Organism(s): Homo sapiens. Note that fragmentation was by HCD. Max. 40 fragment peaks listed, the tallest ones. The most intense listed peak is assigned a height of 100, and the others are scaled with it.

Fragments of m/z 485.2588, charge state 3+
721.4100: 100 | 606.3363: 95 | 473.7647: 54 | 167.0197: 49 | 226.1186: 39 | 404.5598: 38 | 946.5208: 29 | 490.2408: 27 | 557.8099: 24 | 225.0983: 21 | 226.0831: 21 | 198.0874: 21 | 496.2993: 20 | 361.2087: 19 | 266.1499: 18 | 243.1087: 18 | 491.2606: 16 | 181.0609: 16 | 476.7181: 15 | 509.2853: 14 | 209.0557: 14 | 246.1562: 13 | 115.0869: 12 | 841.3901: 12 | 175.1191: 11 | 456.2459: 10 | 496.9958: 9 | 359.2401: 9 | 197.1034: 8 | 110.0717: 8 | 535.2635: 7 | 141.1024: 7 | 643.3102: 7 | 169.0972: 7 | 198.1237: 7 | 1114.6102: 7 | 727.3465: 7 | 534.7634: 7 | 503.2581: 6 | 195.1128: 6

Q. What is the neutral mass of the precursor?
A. 1452.755 Da, the result of (m/z minus 1.00728) times 3.

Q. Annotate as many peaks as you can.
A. 110.0717 (imm(H)), 141.1024 (int(PA-CO)), 169.0972 (int(PA)), 175.1191 (y1), 195.1128 (int(PP)), 198.1237 (int(PQ-CO)), 225.0983 (b2-H2O), 226.0831 (b2-NH3), 226.1186 (int(PQ)), 243.1087 (b2), 246.1562 (y2), 266.1499 (int(PPA)), 359.2401 (y3), 361.2087 (y6++), 404.5598 (y11+++), 473.7647 (y8++), 490.2408 (b5-H2O), 491.2606 (int(PPAPQ)), 496.2993 (y4), 509.2853 (y9++), 557.8099 (y10++), 606.3363 (y11++), 721.4100 (y6), 946.5208 (y8), 1114.6102 (y10)

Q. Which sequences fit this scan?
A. QNPPAPQPQHLAR
Confidence in the match: confident
Competing matches: -